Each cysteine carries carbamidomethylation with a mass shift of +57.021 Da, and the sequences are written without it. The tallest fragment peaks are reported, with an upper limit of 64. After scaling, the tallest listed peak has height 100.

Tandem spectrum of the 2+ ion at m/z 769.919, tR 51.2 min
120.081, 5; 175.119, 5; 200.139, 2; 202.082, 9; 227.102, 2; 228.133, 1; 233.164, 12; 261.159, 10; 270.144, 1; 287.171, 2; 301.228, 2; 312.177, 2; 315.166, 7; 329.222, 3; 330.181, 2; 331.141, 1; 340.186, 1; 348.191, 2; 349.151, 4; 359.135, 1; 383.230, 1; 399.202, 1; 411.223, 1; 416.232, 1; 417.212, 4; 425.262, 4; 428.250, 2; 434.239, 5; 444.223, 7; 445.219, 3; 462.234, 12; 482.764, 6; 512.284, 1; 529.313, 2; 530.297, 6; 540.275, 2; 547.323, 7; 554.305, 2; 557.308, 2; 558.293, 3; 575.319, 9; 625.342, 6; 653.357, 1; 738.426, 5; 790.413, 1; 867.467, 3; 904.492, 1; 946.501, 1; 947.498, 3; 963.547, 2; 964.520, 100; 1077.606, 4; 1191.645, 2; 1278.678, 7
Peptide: LFSNIPEIAQ(+0.98)LHR 99%
Chemical formula: C70H111N19O20 | Intensity explained: 90% | Bonds covered: 11 of 12 | Source protein: Pleckstrin homology domain-containing family G member 5 (PLEKHG5, O94827) | Residues: 383-395 | Organism: Homo sapiens | Observed mass: 1537.823 Da | Order taken from the database: L1-F2
Peak labels: [(964.520, "y_8"), (233.164, "a_2"), (462.234, "b_4"), (261.159, "b_2"), (202.082, "SN internal"), (575.319, "b_5"), (444.223, "b_4-18"), (1278.678, "y_11"), (547.323, "a_5"), (315.166, "SNI internal"), (482.764, "y_8(2+)"), (625.342, "y_5"), (530.297, "y_9-18(2+)"), (120.081, "imm. F"), (434.239, "y_7(2+)"), (738.426, "y_6"), (175.119, "y_1"), (349.151, "FSN internal"), (1077.606, "y_9"), (425.262, "y_3"), (558.293, "b_5-17"), (947.498, "y_8-17"), (867.467, "y_7"), (1191.645, "y_10"), (348.191, "b_3"), (554.305, "y_4"), (200.139, "NI-28 internal"), (312.177, "y_2"), (227.102, "PE internal"), (557.308, "b_5-18"), (330.181, "b_3-18"), (946.501, "y_8-18"), (331.141, "FSN-18 internal"), (228.133, "NI internal"), (411.223, "PEIA internal"), (340.186, "IPE internal")]

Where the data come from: The sample was taken from Homo sapiens. Digested with trypsin. Fragmentation was carried out by HCD.